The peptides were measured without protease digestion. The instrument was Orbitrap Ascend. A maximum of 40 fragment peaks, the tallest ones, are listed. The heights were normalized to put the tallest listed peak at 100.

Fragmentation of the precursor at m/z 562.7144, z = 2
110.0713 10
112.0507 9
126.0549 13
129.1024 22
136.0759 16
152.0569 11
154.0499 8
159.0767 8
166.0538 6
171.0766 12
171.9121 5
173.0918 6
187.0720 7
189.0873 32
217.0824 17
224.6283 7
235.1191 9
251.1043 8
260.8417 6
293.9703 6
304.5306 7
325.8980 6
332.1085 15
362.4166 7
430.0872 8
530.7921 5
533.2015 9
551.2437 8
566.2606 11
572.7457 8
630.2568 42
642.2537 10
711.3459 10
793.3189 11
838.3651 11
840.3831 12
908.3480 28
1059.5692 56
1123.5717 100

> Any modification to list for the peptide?
Yes, it is modified: oxidation on M9.

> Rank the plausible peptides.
{"SEDYPHETM[Oxidation]": "very strong, 99%"}

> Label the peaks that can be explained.
110.0713 immonium H; 136.0759 immonium Y; 166.0538 y1; 189.0873 a2; 217.0824 b2; 332.1085 b3; 533.2015 y4; 566.2606 y5-CH4SO; 630.2568 y5; 793.3189 y6; 908.3480 y7

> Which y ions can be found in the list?
y1, y4, y5, y6 and y7.

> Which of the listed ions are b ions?
b2 and b3.

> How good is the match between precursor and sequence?
That is an error of +1.3 ppm, since the calculated m/z is 562.7137.

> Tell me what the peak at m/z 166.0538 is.
mz=166.0538; ion=y1; description=the last residue (M), charge 1+